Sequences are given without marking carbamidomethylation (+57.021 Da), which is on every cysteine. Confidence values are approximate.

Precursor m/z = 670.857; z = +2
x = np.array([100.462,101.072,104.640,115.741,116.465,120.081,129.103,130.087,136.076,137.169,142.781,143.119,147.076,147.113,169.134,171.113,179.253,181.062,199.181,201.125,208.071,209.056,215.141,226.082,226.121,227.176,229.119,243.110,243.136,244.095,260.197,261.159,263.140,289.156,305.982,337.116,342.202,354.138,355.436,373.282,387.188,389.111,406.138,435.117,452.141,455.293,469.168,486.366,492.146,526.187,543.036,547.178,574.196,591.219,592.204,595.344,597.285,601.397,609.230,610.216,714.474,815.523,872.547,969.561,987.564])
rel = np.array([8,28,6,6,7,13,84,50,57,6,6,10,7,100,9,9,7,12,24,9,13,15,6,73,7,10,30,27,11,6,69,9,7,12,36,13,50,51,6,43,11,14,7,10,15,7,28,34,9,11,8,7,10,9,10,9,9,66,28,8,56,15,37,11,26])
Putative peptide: [Gln->pyro-Glu]-QNQDGTIDIIIK 0.99
Modified residues: cyclisation to pyroglutamate on the N-terminus
Share of listed intensity explained: 74%
Taxon: Clostridioides difficile
Annotated peaks: y1 (147.11), y1-H2O (129.10), b2 (226.08), y2 (260.20), y5 (601.40), y6 (714.47), b3 (354.14), y1-NH3 (130.09), int. IDI (342.20), y3 (373.28), y8 (872.55), y4 (486.37), int. ID (229.12), b4 (469.17), b6-H2O (609.23), Imm-Q (101.07), int. NQ (243.11), y9 (987.56), int. II-CO (199.18), y7 (815.52), b4-NH3 (452.14), b2-NH3 (209.06), b2-H2O (208.07), b3-NH3 (337.12), b5 (526.19), y9-H2O (969.56), int. DGTI (387.19), int. II (227.18), int. ID-CO (201.13), b6-NH3 (610.22), int. QD (244.10), int. TI (215.14)

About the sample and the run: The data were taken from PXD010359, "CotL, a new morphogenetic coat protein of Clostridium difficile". Source organism: Clostridioides difficile 630. The sample: strain: 630; material: spores; extract: total spore proteins, urea 8 M. The sample was digested using trypsin. MS2 spectra: HCD, acquired on Q Exactive HF.